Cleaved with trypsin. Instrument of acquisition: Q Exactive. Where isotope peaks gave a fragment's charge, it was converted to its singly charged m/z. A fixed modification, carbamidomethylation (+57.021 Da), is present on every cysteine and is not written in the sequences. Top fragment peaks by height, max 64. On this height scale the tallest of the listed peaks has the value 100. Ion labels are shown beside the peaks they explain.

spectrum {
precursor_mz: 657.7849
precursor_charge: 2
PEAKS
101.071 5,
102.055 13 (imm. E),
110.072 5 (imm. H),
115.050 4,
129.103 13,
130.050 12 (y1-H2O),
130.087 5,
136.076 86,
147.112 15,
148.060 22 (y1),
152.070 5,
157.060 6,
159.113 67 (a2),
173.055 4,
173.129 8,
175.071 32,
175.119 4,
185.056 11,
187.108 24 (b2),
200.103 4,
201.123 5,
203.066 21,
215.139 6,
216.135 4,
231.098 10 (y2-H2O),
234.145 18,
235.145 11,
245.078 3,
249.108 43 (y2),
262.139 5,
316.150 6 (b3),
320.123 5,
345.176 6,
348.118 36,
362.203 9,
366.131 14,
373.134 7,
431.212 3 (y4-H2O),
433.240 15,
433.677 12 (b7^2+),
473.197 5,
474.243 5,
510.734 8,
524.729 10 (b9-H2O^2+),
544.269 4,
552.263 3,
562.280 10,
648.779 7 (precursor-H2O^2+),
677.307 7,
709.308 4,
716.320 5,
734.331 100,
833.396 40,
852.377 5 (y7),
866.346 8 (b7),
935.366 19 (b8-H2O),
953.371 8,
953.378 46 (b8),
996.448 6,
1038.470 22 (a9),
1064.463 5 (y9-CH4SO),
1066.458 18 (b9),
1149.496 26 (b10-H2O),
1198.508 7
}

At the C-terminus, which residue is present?
Glutamate, written E.

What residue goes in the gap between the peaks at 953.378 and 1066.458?
Measured gap 113.080 versus residue mass 113.084: a match to leucine or isoleucine (L/I).

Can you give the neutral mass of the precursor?
Result 1313.555 Da; calc: (m/z − 1.00728) × 2.

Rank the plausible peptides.
SVEM(+15.99)HHESLTE (99%)